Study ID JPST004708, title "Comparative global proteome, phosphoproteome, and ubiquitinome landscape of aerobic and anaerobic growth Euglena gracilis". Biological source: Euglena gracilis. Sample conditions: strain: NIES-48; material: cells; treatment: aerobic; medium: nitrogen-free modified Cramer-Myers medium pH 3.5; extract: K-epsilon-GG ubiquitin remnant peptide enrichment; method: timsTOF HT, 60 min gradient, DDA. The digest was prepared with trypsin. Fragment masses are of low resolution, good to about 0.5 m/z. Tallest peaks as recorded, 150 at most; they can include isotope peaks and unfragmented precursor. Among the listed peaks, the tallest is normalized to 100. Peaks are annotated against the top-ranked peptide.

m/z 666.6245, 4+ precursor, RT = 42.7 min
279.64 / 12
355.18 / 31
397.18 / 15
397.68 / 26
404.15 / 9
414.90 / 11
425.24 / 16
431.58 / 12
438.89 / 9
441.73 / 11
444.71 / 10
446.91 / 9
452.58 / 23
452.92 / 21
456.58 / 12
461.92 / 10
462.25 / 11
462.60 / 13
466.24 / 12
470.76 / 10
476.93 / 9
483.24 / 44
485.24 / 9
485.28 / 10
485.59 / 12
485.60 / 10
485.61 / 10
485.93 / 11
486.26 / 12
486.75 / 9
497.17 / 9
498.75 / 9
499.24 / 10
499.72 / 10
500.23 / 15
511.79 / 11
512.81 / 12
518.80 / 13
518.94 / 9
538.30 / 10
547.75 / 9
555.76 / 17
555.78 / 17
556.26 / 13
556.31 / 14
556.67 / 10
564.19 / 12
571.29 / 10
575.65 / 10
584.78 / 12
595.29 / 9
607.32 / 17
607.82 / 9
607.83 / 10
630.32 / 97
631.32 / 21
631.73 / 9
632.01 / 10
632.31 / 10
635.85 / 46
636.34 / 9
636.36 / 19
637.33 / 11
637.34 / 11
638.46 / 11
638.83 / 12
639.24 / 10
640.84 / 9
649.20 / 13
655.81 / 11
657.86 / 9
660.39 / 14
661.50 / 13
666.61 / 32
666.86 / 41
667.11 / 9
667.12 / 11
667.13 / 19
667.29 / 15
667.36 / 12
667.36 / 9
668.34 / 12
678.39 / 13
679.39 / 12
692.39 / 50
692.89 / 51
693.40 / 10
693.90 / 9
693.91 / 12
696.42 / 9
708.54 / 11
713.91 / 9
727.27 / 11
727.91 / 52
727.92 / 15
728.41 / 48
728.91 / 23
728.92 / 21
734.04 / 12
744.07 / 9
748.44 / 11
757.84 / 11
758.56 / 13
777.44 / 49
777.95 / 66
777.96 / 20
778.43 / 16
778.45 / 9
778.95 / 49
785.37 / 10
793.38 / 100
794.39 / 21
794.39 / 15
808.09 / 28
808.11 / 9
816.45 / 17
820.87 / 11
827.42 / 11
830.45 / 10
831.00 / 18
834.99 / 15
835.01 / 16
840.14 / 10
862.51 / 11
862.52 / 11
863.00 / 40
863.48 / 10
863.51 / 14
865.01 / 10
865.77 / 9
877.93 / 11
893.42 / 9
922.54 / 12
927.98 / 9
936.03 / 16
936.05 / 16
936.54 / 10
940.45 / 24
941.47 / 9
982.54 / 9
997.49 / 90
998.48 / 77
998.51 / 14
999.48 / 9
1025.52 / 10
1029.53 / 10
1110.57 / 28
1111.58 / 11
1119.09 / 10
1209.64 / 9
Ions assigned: 355.18 y3, 466.24 b4-H2O or y4-NH3, 483.24 y4, 630.32 y5, 631.32 y5 M+1, 635.85 b11²⁺, 640.84 y11²⁺, 692.89 b12²⁺, 728.41 b13²⁺, 777.95 b14²⁺, 793.38 y6, 794.39 y6 M+1, 862.51 b16²⁺, 936.05 b17²⁺, 940.45 y7, 941.47 y7 M+1, 997.49 y8, 1110.57 y9, 1111.58 y9 M+1, 1209.64 y10
Top hit: LKELKNGRLAM[+15.9949]IAVLGFYFQHAK - 0.99
Modified residues: oxidation on M11
Chemical formula: C124H199N33O30S
Theoretical neutral mass: 2662.4781 Da
Precursor mass error: -3.5 ppm
Share of listed intensity explained: 29%
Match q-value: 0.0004
Observed mass: 2662.469 Da
Order not shown by the fragments: L1-M11, H21-K23